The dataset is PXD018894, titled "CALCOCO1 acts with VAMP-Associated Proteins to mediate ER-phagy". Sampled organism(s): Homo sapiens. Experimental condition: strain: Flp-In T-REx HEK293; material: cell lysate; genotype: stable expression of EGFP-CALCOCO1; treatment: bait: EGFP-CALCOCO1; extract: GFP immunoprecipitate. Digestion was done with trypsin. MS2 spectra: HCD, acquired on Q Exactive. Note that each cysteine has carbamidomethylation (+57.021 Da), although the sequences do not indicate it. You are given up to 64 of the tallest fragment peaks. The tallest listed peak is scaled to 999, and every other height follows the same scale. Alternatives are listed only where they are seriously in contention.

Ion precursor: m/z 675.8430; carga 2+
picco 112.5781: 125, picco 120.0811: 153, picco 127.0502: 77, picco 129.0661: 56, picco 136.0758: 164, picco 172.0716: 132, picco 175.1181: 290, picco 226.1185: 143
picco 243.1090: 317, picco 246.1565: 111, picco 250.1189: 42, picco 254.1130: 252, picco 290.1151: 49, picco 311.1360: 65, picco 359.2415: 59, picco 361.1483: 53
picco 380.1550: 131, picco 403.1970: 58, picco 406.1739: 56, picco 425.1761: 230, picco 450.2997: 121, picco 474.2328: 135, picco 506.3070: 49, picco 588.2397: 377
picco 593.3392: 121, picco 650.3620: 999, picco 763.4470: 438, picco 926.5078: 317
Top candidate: (-17.03)-QAAGNYIGSFLAR
Assignment confidence: very high, 99%
Modifications: cyclisation to pyroglutamate on the N-terminus
Theoretical neutral mass: 1349.6728 Da
Precursor error: -1.0 ppm
Bonds covered: 10 of 12
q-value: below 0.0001
Observed mass: 1349.671 Da
Stretches of unproven order: Q1-A3
What each peak is:
650.3620  y6
763.4470  y7
588.2397  b6
243.1090  AGN internal
926.5078  y8
175.1181  y1
254.1130  b3
425.1761  b5
136.0758  imm(Y)
120.0811  imm(F)
226.1185  a3
172.0716  GN internal
593.3392  y5
246.1565  y2
311.1360  b4
359.2415  y3
129.0661  AG internal
406.1739  AGNY internal
506.3070  y4